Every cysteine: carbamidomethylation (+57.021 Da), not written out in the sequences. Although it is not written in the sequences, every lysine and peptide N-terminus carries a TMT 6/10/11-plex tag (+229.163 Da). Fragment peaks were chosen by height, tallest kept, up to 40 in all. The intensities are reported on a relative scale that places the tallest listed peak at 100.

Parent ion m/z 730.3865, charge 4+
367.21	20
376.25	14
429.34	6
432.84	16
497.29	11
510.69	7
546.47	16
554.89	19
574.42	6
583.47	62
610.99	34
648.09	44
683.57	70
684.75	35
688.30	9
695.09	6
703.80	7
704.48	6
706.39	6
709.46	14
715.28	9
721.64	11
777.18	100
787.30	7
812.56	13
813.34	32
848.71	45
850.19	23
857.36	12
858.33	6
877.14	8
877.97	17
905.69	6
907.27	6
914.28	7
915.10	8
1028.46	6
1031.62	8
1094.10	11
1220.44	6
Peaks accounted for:
m/z 367.21: y2(2+)
m/z 376.25: y1
m/z 429.34: b6(2+)
m/z 432.84: y3(2+)
m/z 497.29: b3-H2O or y4(2+)
m/z 546.47: b8(2+)
m/z 554.89: y5(2+)
m/z 583.47: y6(2+)
m/z 610.99: b9(2+)
m/z 648.09: y7(2+)
m/z 683.57: y8(2+)
m/z 688.30: y13(3+)
m/z 813.34: b12(2+)
m/z 850.19: y10(2+)
m/z 857.36: b6
m/z 858.33: b6 iso1
m/z 914.28: y11(2+)
m/z 1031.62: y13(2+)
m/z 1220.44: b9
Top candidate: LTANDIYAEFWAEGDEMKK (0.99)
Chemical formula: C124[13C]12H207N26[15N]3O39S
Share of listed intensity explained: 55%
Backbone bonds with an ion: 10 of 18
Residues the ladder does not order: L1-I6, Y7-A8, F10-W11, D15-E16

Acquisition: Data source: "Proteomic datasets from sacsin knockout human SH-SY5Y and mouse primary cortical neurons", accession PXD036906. Organism: Mus musculus. Protein cleavage by trypsin. These are CID spectra. Fragment m/z values are accurate only to about 0.5.